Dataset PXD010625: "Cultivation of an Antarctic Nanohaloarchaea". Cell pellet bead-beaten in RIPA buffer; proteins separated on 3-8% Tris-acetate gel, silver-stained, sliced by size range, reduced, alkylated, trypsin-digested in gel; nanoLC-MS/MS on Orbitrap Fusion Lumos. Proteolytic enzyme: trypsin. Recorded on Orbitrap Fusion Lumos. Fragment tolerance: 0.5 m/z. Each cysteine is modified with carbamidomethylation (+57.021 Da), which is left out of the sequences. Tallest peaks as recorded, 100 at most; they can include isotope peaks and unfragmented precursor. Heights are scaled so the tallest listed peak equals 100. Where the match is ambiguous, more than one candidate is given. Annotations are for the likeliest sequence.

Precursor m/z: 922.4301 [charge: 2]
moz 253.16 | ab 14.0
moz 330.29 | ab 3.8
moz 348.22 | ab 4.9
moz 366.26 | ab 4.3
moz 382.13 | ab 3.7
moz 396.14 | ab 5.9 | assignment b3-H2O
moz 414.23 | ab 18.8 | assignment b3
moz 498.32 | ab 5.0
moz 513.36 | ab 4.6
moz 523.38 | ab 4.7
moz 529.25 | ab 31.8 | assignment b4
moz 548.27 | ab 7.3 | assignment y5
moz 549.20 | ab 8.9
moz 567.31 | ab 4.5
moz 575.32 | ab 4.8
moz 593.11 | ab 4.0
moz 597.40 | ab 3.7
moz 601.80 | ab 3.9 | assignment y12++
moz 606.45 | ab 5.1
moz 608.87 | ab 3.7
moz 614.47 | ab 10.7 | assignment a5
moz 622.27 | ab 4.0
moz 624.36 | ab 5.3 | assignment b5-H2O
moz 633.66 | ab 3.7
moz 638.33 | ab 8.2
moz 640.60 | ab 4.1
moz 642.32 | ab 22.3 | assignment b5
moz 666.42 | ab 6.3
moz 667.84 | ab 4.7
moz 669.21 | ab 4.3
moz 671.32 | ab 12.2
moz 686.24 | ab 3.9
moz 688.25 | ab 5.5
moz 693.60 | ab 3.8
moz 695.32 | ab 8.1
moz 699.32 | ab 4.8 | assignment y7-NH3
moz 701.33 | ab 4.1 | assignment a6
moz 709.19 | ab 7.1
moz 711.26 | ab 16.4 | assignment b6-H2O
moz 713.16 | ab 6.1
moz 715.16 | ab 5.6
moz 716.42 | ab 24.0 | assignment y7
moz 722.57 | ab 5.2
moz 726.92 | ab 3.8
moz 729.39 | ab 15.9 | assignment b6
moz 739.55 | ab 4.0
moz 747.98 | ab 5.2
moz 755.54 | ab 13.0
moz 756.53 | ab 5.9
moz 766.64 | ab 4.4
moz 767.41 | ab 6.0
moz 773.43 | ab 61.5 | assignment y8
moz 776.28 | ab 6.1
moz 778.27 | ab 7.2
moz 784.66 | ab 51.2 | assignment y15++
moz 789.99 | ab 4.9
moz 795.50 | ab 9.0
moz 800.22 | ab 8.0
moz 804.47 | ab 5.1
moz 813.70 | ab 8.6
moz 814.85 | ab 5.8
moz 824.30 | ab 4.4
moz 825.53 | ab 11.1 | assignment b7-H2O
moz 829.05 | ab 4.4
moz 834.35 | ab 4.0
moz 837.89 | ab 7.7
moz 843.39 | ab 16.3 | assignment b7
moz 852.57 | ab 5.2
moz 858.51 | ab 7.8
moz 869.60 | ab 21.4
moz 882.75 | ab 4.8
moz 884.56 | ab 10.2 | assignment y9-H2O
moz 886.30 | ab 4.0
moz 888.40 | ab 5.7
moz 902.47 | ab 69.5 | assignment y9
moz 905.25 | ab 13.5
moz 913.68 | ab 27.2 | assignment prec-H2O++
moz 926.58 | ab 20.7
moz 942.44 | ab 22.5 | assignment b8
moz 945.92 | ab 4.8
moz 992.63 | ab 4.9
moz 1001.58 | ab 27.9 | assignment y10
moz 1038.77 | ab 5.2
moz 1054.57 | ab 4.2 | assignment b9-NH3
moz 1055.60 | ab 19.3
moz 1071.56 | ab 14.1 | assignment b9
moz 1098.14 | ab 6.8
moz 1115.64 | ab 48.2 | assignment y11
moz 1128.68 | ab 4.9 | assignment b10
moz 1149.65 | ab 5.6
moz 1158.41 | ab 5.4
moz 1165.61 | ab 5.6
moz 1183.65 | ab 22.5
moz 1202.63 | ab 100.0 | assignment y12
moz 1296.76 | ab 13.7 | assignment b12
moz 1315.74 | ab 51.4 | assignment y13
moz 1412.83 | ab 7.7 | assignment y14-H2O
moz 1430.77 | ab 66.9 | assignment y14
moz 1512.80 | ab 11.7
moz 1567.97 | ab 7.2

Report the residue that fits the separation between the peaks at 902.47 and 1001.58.
The peaks are 99.11 apart, matching valine (V) with residue mass 99.07.

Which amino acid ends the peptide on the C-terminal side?
Arginine [R].

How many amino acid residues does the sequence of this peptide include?
Length: 17 residues.

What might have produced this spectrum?
FEHDLSNVEGPAGTTNR
Match confidence: confident